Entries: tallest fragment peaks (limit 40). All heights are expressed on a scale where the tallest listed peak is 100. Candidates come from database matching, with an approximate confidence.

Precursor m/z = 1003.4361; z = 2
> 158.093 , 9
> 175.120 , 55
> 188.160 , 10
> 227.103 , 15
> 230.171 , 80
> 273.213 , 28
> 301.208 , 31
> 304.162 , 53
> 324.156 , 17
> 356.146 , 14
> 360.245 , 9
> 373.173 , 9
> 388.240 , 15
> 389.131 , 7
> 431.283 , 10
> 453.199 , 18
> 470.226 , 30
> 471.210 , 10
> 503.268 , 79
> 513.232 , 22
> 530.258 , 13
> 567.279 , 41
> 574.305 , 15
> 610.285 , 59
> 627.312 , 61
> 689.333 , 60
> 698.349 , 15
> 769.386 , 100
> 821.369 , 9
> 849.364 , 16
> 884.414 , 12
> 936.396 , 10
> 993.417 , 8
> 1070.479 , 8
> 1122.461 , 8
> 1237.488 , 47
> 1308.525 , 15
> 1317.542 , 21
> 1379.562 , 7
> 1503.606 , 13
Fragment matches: 175.120 is y1 | 304.162 is y2 | 530.258 is y4 | 627.312 is y5 | 698.349 is y6 | 769.386 is y7 | 884.414 is y8 | 1070.479 is y10 | 1317.542 is y12 | 1503.606 is y14 | 301.208 is b1 | 388.240 is b2 | 503.268 is b3 | 574.305 is b4 | 689.333 is b5 | 849.364 is b6 | 936.396 is b7 | 993.417 is b8 | 1122.461 is b9 | 1237.488 is b10 | 1308.525 is b11 | 1379.562 is b12 | 158.093 is y1-NH3 | 513.232 is y4-NH3 | 610.285 is y5-NH3 | 273.213 is a1 | 360.245 is a2 | 821.369 is a6 | 227.103 is PE internal | 324.156 is PPE internal | 356.146 is PEE internal | 389.131 is SDAN(+0.98) internal | 453.199 is PPEE internal | 230.171 is cleaved tag
First choice: (+229.16)-ASDAN(+0.98)C(+57.02)SGEDAAPPEER
Confidence in the match: 99%
PTMs: a TMT 6/10/11-plex tag on the N-terminus, deamidation on N5 and carbamidomethylation on C6; Elemental formula: C76[13C]4H125N22[15N]O35S; Theoretical neutral mass: 2004.8534 Da; Matched intensity: 90%; Protein: Metallophosphoesterase 1 (Mppe1, Q80XL7); Residues: 255-271; Taxon: Mus musculus; Measured neutral mass: 2004.858 Da

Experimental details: Sample from Mus musculus. Sample details: strain: C57BL/6J; material: pancreatic islets.